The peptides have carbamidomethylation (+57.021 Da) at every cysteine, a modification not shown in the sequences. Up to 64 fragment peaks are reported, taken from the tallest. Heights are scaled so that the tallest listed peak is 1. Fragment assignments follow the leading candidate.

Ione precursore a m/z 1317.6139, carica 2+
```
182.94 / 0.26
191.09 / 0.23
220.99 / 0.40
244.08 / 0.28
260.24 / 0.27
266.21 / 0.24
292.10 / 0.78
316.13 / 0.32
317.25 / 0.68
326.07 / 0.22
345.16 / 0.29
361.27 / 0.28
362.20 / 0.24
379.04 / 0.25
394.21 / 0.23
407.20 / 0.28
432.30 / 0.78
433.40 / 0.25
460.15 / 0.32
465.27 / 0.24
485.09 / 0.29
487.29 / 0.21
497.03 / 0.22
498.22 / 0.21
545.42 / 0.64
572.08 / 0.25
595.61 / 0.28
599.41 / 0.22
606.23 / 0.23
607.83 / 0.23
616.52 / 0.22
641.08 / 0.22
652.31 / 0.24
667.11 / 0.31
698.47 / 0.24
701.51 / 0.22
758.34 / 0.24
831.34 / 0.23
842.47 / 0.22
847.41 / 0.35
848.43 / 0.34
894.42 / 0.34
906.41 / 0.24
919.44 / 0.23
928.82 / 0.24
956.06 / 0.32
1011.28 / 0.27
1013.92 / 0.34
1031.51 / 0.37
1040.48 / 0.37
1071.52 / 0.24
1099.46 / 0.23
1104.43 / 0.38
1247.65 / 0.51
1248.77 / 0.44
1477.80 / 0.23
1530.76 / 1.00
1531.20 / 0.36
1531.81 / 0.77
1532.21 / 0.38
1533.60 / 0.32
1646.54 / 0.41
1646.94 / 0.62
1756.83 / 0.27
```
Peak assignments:
m/z 260.24: y2 +IK
m/z 317.25: y3 +G
m/z 432.30: y4 +N[Deamidated]
m/z 545.42: y5 +L
m/z 616.52: y6 +A
m/z 847.41: y8 +CA
m/z 1031.51: y10 +IA
m/z 1247.65: y12 +TD
m/z 1530.76: y15 +PSV
m/z 220.99: b2 +GY
m/z 292.10: b3 +A
m/z 698.47: b6 +FCV
m/z 1104.43: b9 +YQD
m/z 1756.83: y17-NH3
m/z 599.41: y6-NH3 or b5
m/z 433.40: y4 iso1
m/z 1248.77: y12 iso1
Candidate sequences:
* GYAFCVYQDPSVTDIACAALN[Deamidated]GIK 99%
Modified residues: deamidation on N21
Elemental formula: C116H176N28O38S2
Precursor mass error: -0.4 ppm
Explained intensity: 37%
Observed mass: 2633.213 Da
Stretches of unproven order: G1-Y2, F4-V6, Y7-D9, P10-V12, T13-D14, I15-A16, C17-A18, I23-K24

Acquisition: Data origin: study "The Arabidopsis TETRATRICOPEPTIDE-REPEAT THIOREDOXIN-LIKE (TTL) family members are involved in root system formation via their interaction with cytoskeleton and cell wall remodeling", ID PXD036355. The specimen is from Arabidopsis thaliana. Conditions of this sample: material: seedlings (2-week-old); extract: anti-GFP immunoprecipitate. Peptides were produced with trypsin as the protease. Instrument for these spectra: Orbitrap Fusion. Low-resolution MS/MS; allow 0.5 m/z on fragment masses.